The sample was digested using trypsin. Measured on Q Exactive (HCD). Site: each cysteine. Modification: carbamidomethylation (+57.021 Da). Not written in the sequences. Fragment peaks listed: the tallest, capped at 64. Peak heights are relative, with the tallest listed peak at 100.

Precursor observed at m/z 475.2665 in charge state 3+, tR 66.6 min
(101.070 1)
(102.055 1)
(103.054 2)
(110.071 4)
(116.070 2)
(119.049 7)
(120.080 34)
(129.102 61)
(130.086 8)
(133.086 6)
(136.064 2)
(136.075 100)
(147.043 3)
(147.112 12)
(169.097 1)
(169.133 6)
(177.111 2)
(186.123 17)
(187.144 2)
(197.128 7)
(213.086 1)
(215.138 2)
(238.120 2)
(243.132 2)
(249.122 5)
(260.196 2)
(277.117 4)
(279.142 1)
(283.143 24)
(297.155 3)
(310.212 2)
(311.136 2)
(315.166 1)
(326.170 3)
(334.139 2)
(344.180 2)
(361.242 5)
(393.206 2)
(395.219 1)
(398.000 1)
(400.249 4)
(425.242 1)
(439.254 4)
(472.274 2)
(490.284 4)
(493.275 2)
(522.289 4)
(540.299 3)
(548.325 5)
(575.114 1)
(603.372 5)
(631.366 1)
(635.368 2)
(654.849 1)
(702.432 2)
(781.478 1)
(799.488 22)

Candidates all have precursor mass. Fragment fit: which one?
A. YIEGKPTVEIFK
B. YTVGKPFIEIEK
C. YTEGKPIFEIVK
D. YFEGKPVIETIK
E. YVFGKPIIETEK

YFEGKPVIETIK, option D.

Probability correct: 0.99
Peak assignments:
imm. E 102.055
imm. F 120.080
y1-H2O 129.102
y1-NH3 130.086
imm. Y 136.075
y1 147.112
int. PV-CO 169.133
int. GK 186.123
int. TI-CO 187.144
int. PV 197.128
int. TI 215.138
int. IE 243.132
int. FE-CO 249.122
y2 260.196
int. FE 277.117
a2 283.143
int. EGK-H2O 297.155
int. PVI 310.212
b2 311.136
int. EGK 315.166
int. IET-H2O 326.170
int. FEG 334.139
int. IET 344.180
y3 361.242
y7 2+ 400.249
int. PVIE 439.254
y4-H2O 472.274
y4 490.284
int. PVIET 540.299
y10-H2O 2+ 548.325
y5 603.372
y6 702.432
y7-H2O 781.478
y7 799.488